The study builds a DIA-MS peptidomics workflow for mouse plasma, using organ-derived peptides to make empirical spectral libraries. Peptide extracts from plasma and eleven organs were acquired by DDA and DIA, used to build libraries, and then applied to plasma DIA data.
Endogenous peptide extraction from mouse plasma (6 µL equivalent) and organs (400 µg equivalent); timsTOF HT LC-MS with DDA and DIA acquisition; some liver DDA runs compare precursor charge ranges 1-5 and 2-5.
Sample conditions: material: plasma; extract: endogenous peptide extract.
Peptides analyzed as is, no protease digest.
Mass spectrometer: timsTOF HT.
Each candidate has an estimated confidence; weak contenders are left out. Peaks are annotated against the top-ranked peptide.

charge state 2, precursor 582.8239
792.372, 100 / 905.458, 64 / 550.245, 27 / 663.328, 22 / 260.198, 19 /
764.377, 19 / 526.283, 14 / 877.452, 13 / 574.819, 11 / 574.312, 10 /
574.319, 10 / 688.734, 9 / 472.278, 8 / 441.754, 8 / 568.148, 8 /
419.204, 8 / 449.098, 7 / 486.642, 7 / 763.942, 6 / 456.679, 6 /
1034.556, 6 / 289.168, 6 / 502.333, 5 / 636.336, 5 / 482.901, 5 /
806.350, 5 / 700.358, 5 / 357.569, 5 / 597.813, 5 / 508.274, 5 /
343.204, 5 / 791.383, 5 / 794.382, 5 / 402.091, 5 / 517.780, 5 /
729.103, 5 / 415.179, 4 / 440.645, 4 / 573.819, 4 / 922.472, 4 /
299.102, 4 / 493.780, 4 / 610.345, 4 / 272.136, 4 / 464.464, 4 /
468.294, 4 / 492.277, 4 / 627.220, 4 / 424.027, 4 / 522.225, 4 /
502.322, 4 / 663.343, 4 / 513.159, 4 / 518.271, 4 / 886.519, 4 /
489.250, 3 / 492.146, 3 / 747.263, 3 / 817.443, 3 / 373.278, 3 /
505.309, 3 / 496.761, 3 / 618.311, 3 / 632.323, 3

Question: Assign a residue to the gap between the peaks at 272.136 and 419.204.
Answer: It works out to 147.068, which fits phenylalanine (F) (residue mass 147.068).

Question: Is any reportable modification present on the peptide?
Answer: The answer is no.

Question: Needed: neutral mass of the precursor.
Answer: The calculation (m/z − 1.00728) × 2 returns 1163.633 Da.

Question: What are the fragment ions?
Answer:
y2	260.198
y3	373.278
y4	502.322
b2	272.136
b3	419.204
b4	550.245
b5	663.328
b6	792.372
b7	905.458
b8-H2O^2	508.274
a6	764.377
p-H2O^2	573.819
p-NH3^2	574.312
p-NH3^2 13C	574.819

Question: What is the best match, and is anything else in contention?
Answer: RDFMLELKL
Match probability: 0.99
Lower-ranked matches: none

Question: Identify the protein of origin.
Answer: Guanylate-binding protein 4 (Gbp4, A4UUI3), residues 187 to 195 (other genes whose proteins hold it: 5).

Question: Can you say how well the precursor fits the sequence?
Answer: The theoretical m/z is 582.8259, which gives an error of -3.4 ppm.